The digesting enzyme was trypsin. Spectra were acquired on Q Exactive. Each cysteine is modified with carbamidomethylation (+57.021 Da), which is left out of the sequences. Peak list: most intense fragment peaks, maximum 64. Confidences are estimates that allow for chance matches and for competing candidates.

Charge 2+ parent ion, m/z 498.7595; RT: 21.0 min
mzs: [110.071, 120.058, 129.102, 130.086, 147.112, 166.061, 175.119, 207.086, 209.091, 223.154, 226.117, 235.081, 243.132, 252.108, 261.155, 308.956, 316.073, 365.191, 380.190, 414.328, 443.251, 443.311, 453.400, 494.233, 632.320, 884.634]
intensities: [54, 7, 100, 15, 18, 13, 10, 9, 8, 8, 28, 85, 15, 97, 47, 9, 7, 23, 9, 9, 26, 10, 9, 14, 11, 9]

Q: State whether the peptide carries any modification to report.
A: No, none.

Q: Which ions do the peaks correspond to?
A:
y1+ +K 147.11
y2+ +N 261.16
y5+ +EIE 632.32
b2+ +NH 252.11
b3+ +I 365.19
b4+ +E 494.23
y1-H2O+ 129.10
y1-NH3+ 130.09
b2-NH3+ 235.08
internal IE 243.13
internal HIE 380.19
immonium H 110.07

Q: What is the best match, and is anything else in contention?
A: NHIEIENK - 0.99

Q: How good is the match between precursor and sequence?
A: Expected m/z 498.7591; deviation +0.8 ppm.

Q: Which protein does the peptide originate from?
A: HD domain-containing protein (HMPREF9195_01765, A0AA87NPN7, Treponema medium), residues 462 to 469.